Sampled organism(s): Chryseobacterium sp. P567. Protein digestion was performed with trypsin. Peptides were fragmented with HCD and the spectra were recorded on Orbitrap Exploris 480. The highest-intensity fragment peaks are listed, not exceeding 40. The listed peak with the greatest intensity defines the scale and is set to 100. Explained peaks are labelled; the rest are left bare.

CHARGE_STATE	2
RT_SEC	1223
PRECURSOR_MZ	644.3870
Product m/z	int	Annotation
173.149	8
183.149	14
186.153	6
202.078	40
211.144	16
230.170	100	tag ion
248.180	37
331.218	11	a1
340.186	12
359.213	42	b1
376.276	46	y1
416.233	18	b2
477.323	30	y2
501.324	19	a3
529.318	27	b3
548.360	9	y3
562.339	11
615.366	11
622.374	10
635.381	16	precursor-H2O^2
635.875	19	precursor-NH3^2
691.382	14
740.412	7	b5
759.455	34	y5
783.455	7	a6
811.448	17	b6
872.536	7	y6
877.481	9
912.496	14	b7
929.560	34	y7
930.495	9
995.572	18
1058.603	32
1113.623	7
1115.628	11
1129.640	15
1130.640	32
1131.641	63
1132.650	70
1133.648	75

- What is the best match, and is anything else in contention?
  [TMT6plex]-Q[Deamidated]GINPATK[TMT6plex]
Reliability: 98%

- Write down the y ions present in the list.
  y1, y2, y3, y5, y6 and y7.

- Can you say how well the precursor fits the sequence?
  The error is -0.4 ppm relative to the theoretical m/z of 644.3873.

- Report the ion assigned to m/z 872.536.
  At m/z 872.536 the ion is y6, which denotes the last 6 residues (INPATK), charge 1+.